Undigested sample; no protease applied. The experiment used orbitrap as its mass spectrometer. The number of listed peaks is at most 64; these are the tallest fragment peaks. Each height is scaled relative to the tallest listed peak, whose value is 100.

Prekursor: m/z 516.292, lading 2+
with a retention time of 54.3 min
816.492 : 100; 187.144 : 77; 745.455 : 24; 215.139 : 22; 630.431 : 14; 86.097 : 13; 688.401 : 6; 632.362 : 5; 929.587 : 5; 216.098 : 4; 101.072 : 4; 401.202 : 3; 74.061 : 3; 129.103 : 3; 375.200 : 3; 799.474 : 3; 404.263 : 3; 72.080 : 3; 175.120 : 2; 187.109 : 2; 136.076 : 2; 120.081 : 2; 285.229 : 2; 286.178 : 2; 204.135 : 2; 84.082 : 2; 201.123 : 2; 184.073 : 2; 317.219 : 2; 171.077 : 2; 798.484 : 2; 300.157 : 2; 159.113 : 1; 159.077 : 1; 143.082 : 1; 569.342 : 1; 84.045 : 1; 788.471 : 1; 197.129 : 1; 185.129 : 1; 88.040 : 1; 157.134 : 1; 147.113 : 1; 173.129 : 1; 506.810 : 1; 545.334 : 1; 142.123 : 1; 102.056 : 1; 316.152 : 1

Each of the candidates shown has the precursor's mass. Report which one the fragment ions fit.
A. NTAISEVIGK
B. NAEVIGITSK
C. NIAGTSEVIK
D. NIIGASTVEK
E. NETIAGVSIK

Answer: A

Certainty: 0.99
Ion assignments:
72.080,imm(V)
74.061,imm(T)
84.045,imm(E-18)
84.082,imm(K-17)
86.097,imm(L/I)
102.056,imm(E)
129.103,y1-18
147.113,y1
157.134,int AI-28
173.129,int IS-28
185.129,int AI
187.109,y2-17
201.123,int IS
204.135,y2
216.098,b2
286.178,int TAI
316.152,int SEV
317.219,y3
401.202,int AISE
545.334,y5
632.362,y6
745.455,y7
798.484,y8-18
816.492,y8